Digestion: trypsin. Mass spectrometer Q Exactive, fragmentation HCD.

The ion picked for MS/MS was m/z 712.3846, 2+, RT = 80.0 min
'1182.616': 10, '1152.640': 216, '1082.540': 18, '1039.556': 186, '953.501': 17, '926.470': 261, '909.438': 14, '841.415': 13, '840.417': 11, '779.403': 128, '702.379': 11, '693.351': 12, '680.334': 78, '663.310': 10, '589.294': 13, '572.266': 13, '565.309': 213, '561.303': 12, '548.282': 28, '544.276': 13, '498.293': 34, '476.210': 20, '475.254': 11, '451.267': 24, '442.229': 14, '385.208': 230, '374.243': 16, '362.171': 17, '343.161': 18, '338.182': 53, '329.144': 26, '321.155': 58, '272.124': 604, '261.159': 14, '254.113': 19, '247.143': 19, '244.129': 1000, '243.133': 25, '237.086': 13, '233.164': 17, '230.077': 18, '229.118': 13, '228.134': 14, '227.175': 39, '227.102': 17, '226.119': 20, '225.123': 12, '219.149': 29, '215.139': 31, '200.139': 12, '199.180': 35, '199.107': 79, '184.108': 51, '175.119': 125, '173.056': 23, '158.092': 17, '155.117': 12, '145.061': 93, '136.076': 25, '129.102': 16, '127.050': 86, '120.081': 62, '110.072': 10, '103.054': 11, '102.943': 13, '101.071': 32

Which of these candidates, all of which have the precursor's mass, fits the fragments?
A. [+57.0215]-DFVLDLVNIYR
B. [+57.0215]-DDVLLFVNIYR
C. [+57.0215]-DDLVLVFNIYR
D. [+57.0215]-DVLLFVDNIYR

Selected: D, [+57.0215]-DVLLFVDNIYR. Matched b and y ion counts: 5 for A, 5 for B, 5 for C and 13 for D.

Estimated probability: 85%
Peak identities: 120.081 imm(F), 136.076 imm(Y), 145.061 a1, 158.092 y1-NH3, 173.056 b1, 175.119 y1, 199.180 LL-CO internal, 200.139 NI-CO internal, 219.149 FV-CO internal, 227.175 LL internal, 228.134 NI internal, 230.077 DN internal, 233.164 LF-CO internal, 244.129 a2, 247.143 FV internal, 254.113 b2-H2O, 261.159 LF internal, 272.124 b2, 321.155 y2-NH3, 329.144 VDN internal, 338.182 y2, 343.161 DNI internal, 362.171 FVD internal, 374.243 LLF internal, 385.208 b3, 442.229 VDNI internal, 451.267 y3, 475.254 LFVD internal, 476.210 FVDN internal, 498.293 b4, 548.282 y4-NH3, 565.309 y4, 663.310 y5-NH3, 680.334 y5, 779.403 y6, 909.438 y7-NH3, 926.470 y7, 1039.556 y8, 1152.640 y9